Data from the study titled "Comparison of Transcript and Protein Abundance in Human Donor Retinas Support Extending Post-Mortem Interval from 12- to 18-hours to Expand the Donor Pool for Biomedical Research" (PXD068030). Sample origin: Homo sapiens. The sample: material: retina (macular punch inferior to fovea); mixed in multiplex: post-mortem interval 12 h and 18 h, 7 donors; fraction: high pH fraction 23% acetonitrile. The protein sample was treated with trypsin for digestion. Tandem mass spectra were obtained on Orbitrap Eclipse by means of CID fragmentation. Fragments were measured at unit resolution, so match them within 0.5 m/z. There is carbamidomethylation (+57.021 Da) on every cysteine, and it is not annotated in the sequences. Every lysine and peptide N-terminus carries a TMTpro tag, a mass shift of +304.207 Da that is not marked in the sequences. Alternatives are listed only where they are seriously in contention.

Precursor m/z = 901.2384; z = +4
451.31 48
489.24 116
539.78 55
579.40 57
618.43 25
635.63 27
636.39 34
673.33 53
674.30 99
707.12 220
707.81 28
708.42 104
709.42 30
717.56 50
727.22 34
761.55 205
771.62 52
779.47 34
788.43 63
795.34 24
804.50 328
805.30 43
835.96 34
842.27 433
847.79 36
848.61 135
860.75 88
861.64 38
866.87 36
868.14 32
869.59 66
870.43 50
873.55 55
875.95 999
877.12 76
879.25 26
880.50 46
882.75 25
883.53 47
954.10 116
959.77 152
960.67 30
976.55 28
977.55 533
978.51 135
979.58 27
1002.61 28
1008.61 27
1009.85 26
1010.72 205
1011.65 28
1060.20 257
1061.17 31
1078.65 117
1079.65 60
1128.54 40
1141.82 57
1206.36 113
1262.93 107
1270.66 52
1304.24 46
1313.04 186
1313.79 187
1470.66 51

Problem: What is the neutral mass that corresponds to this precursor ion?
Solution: Using (m/z − 1.00728) × 4, the mass is 3600.924 Da.

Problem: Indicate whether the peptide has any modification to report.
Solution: No, none to report.

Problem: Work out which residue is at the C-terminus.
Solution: K, lysine.

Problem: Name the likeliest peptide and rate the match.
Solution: KPEDSPSDDDVLIVYELTPTAEQK (99%)

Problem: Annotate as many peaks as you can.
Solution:
* 451.31 = y1
* 489.24 = y6^2+
* 579.40 = y2
* 708.42 = y3
* 709.42 = y3 iso1
* 761.55 = y4-H2O
* 779.47 = y4
* 848.61 = y12^2+
* 880.50 = y5
* 954.10 = b12^2+
* 977.55 = y6
* 978.51 = y6 iso1
* 1010.72 = b13^2+
* 1060.20 = b14^2+
* 1078.65 = y7 or b4
* 1141.82 = b15^2+
* 1206.36 = b16^2+
* 1262.93 = y20^2+ or b17^2+
* 1304.24 = b18-H2O^2+
* 1313.04 = b18^2+